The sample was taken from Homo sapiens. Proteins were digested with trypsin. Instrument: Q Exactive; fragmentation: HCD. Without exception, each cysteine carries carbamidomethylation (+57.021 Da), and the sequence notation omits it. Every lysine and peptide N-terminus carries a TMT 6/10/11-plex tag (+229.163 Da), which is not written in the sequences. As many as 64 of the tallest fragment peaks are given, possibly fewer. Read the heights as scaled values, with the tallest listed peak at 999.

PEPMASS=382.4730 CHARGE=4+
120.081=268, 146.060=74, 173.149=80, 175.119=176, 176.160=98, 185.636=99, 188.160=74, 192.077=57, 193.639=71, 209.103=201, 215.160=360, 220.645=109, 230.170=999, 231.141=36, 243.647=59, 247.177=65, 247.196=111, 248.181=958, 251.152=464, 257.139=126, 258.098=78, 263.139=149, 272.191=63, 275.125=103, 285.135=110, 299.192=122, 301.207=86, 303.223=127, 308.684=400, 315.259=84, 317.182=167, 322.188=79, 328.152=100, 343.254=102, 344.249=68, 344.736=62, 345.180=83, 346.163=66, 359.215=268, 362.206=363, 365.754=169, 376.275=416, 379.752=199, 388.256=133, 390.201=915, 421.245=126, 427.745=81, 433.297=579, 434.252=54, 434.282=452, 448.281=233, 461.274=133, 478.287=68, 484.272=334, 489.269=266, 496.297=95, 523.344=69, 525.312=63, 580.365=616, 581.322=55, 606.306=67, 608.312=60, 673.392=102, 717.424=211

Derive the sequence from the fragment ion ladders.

The precursor appears at m/z 382.4730 with charge 4+; its neutral mass is 1525.863 Da.

y series, C-terminal residue first, counted from water plus a proton (19.018):
y1 376.275: +357.257 = K(+229.16)
y2 433.297: +57.022 = G
y3 580.365: +147.068 = F
y4 717.424: +137.059 = H
How far from the last y ion to MH+? 809.45 = unidentified residues

b ions in order from the N-terminus, measured from a proton (1.007):
b1 390.201: +389.194 = C(+57.02) with the terminal +229.16
b2 489.269: +99.068 = V
b4 673.392: +184.123 = a gap that could be A + L/I

From b 673.392, y 717.424 and the neutral mass: 137.06 = H

These steps get as far as CV<184.123>HHFGK, leaving the gaps open.

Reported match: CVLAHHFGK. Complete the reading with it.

LA accounts for the 184.123 gap (calc. 184.121).
Whole peptide: calculated 1525.859 Da, measured 1525.863.

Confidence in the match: very high, 99%
Fragment ions: 376.28 = y1+ | 433.30 = y2+ | 580.37 = y3+ | 717.42 = y4+ | 359.22 = y4++ | 427.75 = y5++ | 390.20 = b1+ | 489.27 = b2+ | 673.39 = b4+ | 362.21 = a1+ | 461.27 = a2+ | 322.19 = int LAH | 346.16 = int AHH | 120.08 = immonium F | 230.17 = cleaved tag